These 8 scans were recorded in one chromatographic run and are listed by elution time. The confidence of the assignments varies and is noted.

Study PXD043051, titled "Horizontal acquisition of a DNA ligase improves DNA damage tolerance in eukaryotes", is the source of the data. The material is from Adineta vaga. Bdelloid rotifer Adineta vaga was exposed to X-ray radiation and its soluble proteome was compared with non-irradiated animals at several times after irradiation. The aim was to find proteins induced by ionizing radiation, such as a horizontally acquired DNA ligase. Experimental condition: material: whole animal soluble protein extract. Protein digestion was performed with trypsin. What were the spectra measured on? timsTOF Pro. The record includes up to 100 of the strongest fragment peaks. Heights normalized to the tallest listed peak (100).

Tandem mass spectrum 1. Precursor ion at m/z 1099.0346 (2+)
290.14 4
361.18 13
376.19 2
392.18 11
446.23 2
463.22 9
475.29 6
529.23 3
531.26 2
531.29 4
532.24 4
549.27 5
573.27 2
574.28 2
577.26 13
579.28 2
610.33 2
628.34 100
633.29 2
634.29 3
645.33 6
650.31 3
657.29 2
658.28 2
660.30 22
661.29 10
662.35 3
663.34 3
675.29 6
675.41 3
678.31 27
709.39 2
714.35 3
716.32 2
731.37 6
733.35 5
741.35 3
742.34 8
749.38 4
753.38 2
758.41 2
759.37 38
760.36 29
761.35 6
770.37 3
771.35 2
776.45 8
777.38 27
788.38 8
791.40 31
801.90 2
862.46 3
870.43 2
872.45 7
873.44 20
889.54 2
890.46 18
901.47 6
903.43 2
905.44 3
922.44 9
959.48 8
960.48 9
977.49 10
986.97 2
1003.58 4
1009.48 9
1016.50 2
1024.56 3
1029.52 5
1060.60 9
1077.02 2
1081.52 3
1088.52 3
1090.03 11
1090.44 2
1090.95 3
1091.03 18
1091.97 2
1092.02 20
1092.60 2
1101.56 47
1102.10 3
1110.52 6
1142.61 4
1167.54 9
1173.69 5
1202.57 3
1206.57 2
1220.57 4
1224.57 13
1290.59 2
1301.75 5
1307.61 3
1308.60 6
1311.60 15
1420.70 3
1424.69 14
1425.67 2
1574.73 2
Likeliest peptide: DLYANTVLSGGT[Dehydrated]TMYPGIADR, probability 45% or DLYANTVLSGGTT[Dehydrated]MYPGIADR, probability 45%
The fragments leave the site open.
Identified fragments for the leading candidate: 290.14 y2, 361.18 y3, 531.29 y5, 628.34 y6, 791.40 y7, 922.44 y8, 1220.57 y12, 1307.61 y13, 1420.70 y14, 392.18 b3, 463.22 b4, 577.26 b5, 678.31 b6, 777.38 b7, 890.46 b8, 977.49 b9, 610.33 y6-H2O, 1088.52 y10-H2O, 573.27 y11-H2O^2, 1202.57 y12-H2O, 1290.59 y13-NH3, 801.90 y16-H2O^2, 660.30 b6-H2O, 661.29 b6-NH3, 759.37 b7-H2O, 760.36 b7-NH3, 872.45 b8-H2O, 873.44 b8-NH3, 959.48 b9-H2O, 960.48 b9-NH3, 1016.50 b10-H2O, 549.27 a5, 650.31 a6, 749.38 a7, 862.46 a8, 1090.03 parent-H2O^2

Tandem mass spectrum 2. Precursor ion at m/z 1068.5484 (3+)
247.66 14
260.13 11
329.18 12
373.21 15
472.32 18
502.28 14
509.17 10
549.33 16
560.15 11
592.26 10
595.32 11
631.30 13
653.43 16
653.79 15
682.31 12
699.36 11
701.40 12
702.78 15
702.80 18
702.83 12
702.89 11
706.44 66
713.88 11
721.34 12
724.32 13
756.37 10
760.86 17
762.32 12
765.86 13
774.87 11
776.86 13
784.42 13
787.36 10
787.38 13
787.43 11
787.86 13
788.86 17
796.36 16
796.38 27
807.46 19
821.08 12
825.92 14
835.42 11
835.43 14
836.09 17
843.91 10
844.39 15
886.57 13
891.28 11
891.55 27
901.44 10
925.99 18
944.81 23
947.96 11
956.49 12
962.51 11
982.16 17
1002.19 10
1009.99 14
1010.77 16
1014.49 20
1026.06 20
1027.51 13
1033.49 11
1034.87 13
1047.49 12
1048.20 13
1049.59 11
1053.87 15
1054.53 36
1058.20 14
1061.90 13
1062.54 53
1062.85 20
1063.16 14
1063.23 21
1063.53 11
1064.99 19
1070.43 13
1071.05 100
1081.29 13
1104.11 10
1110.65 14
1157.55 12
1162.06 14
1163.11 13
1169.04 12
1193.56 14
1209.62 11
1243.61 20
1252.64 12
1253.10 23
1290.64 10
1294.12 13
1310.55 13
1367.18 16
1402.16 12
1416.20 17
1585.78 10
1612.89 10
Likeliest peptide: TTGIVLDSGDGVTHTVPIYEGYALPHAILR with a potassium ion in place of a proton (+37.956 Da) (unlocalised), probability 40% or none of these, probability 60%
Identified fragments: 472.32 y4, 706.44 y6, 1110.65 y10, 1612.89 y14, 1026.06 y18^2, 1104.11 y20^2, 1252.64 y23^2, 1416.20 y26^2, 1034.87 y29^3, 260.13 b3, 373.21 b4, 787.43 b8, 796.38 b16^2, 901.44 b18^2, 1047.49 b20^2, 1157.55 b22^2, 1402.16 b27^2, 1243.61 y23-H2O^2, 787.36 b16-H2O^2, 1062.54 parent-H2O^3, 1062.85 parent-NH3^3, 787.86 b16-H2O^2+i

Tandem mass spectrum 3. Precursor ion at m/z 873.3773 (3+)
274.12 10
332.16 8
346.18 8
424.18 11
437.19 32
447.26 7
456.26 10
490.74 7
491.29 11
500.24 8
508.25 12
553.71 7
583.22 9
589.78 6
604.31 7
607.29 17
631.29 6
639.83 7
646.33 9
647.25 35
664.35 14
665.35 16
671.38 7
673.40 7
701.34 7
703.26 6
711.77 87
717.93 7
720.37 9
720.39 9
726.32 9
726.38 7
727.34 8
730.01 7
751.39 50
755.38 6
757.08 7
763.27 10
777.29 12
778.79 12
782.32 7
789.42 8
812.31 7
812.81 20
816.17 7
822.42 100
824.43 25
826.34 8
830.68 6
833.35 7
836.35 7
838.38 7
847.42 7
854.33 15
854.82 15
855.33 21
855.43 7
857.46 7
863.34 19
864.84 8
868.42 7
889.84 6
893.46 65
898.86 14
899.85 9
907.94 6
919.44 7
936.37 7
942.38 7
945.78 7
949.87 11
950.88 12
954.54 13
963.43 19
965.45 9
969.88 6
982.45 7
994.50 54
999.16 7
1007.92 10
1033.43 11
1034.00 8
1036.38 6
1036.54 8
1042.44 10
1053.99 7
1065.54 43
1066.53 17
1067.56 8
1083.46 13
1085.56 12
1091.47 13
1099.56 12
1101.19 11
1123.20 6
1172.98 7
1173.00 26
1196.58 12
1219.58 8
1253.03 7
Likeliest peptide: LC[Carbamidomethyl]YVALDFEQEM[Oxidation]ATAASTSSLEK + a calcium ion in place of two protons (+37.947 Da) (site open), probability 90%
Identified fragments: 664.35 y6, 751.39 y7, 822.42 y8, 893.46 y9, 994.50 y10, 1065.54 y11, 949.87 y17^2, 1091.47 y20^2, 1173.00 y21^2, 1253.03 y22^2, 274.12 b2, 437.19 b3, 607.29 b5, 720.37 b6, 982.45 b8, 646.33 y6-H2O, 1033.43 y19-NH3^2, 447.26 int. YVAL

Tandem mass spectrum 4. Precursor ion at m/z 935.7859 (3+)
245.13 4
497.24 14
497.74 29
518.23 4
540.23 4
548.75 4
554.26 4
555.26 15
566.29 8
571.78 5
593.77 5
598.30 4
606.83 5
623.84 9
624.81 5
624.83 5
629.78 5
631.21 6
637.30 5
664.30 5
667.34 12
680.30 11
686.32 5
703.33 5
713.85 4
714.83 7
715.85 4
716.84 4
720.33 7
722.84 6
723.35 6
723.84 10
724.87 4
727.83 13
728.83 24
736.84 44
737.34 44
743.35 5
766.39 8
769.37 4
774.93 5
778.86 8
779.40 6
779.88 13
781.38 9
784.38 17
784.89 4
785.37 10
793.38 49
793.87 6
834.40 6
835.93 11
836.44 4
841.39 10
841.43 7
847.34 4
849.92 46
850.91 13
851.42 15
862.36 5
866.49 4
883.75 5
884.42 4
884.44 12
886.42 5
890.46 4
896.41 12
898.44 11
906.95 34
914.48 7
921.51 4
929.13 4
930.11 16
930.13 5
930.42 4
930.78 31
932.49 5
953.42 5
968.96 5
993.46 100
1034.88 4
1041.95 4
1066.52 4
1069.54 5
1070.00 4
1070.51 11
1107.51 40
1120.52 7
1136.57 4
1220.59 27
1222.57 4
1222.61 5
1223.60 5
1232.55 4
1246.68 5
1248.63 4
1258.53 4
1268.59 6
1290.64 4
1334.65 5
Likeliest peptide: C[Pyro-carbamidomethyl]KDDELTHLYTLILNPDNTYEVR, probability 70% or none of these, probability 30%
Identified fragments: 566.29 y4, 667.34 y5, 781.38 y6, 896.41 y7, 993.46 y8, 497.24 y8^2, 1107.51 y9, 554.26 y9^2, 1220.59 y10, 631.21 b5, 1258.53 b10, 629.78 b10^2, 680.30 b11^2, 736.84 b12^2, 793.38 b13^2, 849.92 b14^2, 906.95 b15^2, 1070.00 b18^2, 1120.52 b19^2, 727.83 b12-H2O^2, 784.38 b13-H2O^2, 841.43 b14-NH3^2, 898.44 b15-NH3^2, 930.11 parent-NH3^3, 737.34 b12^2+i, 1070.51 b18^2+i

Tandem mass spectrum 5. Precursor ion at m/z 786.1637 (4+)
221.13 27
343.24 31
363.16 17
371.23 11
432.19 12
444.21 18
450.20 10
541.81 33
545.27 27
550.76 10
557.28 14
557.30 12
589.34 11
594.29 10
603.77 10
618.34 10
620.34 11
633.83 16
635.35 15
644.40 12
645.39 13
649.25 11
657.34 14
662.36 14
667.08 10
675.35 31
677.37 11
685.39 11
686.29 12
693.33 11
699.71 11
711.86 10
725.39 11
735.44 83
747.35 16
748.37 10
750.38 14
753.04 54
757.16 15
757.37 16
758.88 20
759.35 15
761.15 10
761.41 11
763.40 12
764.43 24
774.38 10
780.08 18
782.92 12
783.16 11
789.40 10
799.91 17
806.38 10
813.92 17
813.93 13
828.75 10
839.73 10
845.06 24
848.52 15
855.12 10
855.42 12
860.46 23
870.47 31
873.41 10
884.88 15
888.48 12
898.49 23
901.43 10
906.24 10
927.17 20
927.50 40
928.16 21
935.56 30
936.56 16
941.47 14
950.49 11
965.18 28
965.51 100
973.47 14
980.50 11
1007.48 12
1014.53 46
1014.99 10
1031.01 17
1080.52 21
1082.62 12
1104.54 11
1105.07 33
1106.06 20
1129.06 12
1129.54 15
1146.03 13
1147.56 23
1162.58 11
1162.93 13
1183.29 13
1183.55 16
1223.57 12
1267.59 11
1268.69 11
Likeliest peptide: TFNSVE[Methyl]IKPE[Methyl]MVGHYLGEFSITYKPVK, probability 25% or TFNSVEIK[Methyl]PE[Methyl]MVGHYLGEFSITYKPVK, probability 10% or none of these, probability 65%
The fragments leave the site open.
Identified fragments for the leading candidate: 343.24 y3, 735.44 y6, 848.52 y7, 935.56 y8, 1082.62 y9, 541.81 y9^2, 1268.69 y11, 1105.07 y19^2, 927.17 y24^3, 965.18 y25^3, 363.16 b3, 450.20 b4, 1147.56 b20^2, 432.19 b4-H2O, 221.13 a2, 444.21 int. NSVE[Methyl], 927.50 y24^3+i

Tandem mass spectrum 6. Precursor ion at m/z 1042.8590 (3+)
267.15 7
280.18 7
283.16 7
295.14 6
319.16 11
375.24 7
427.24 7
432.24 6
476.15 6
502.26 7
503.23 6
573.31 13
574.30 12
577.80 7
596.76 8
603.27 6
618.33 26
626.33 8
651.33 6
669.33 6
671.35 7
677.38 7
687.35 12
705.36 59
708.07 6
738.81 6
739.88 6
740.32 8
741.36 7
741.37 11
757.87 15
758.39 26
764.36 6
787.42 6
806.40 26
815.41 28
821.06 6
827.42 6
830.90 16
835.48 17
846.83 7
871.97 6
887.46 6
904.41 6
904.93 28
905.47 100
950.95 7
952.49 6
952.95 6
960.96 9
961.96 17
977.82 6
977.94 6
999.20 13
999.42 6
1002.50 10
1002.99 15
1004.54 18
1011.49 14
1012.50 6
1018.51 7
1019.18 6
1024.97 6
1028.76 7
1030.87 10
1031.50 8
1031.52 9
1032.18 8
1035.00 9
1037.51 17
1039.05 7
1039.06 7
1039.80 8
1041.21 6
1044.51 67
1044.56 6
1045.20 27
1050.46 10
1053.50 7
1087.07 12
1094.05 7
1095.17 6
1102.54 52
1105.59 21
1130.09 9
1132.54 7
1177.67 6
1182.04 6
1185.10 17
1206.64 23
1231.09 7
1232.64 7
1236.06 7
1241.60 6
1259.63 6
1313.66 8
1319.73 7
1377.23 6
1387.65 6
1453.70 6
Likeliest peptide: GLLSMANAGPNTNGSQFFITTVVTSWLDGK, probability 99%
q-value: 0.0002
Order taken from the database: G1-A6, P10-N13, G14-F18, D28-K30
Identified fragments: 319.16 y3, 432.24 y4, 618.33 y5, 705.36 y6, 806.40 y7, 905.47 y8, 1004.54 y9, 1105.59 y10, 1206.64 y11, 1319.73 y12, 1185.10 y22^2, 573.31 b6, 687.35 b7, 758.39 b8, 815.41 b9, 1241.60 b13, 887.46 y8-H2O, 669.33 b7-H2O, 741.36 b8-NH3

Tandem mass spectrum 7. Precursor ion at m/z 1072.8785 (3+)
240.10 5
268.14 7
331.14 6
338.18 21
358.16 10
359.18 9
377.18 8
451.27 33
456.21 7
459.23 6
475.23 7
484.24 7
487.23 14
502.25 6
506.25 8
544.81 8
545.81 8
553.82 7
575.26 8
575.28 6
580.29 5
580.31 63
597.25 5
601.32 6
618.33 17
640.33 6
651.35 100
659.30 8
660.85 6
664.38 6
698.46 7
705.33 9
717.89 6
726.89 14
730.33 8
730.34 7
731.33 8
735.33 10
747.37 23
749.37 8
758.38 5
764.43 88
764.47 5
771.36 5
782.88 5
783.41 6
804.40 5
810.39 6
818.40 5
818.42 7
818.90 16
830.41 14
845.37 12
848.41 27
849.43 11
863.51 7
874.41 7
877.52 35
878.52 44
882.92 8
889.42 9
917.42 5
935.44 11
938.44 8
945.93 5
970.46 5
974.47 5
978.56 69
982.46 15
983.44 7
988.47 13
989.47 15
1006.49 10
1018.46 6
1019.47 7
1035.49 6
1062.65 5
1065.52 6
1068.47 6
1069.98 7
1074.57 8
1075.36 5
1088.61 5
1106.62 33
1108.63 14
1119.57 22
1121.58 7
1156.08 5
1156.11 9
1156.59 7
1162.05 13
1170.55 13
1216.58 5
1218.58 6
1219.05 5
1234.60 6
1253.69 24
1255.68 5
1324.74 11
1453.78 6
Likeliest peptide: NIQYVETSALDATN[Deamidated]VEQAFRTLIADIYR picked at isotope +1, probability 40% or NIQYVETSALDATNVEQAFRTLIADIYR picked at isotope +2, probability 20% or NIQYVETSALDATNVEQ[Deamidated]AFRTLIADIYR picked at isotope +1, probability 15% or none of these, probability 25%
The extra dalton could be deamidation or an isotope peak.
Identified fragments for the leading candidate: 338.18 y2, 451.27 y3, 863.51 y7, 618.33 b5, 747.37 b6, 848.41 b7, 935.44 b8, 1006.49 b9, 1119.57 b10, 1234.60 b11, 730.34 b6-NH3, 830.41 b7-H2O, 988.47 b9-H2O, 989.47 b9-NH3, 1216.58 b11-H2O

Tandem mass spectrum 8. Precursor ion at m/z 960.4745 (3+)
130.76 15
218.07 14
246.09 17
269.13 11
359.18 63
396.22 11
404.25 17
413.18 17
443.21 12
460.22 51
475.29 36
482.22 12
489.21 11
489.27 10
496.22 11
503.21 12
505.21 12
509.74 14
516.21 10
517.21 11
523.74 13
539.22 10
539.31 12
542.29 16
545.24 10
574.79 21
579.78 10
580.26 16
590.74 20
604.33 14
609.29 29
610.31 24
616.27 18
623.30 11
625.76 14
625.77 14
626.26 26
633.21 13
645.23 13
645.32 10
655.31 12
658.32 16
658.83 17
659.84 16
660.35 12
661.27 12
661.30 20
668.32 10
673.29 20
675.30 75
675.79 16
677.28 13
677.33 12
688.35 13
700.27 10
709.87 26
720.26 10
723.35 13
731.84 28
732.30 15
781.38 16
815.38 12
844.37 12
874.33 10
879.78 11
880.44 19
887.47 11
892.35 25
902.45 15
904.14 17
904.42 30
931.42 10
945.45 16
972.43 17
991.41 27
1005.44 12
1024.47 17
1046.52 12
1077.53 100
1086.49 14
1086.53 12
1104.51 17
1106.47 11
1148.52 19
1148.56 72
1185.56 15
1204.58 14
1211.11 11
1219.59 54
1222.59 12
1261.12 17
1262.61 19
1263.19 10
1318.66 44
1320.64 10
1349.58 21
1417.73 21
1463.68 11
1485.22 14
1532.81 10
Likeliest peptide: NMITGTSQADC[Carbamidomethyl]AVLVVAAGT[Dehydrated]GEFEAGISK, probability 35% or none of these, probability 65%
Identified fragments: 404.25 y4, 475.29 y5, 604.33 y6, 880.44 y8, 1077.53 y11, 1148.56 y12, 574.79 y12^2, 1219.59 y13, 610.31 y13^2, 1318.66 y14, 659.84 y14^2, 1417.73 y15, 1261.12 y26^2, 246.09 b2, 359.18 b3, 460.22 b4, 904.42 b9, 1349.58 b13, 815.38 b8-H2O, 269.13 int. AGT[Dehydrated]G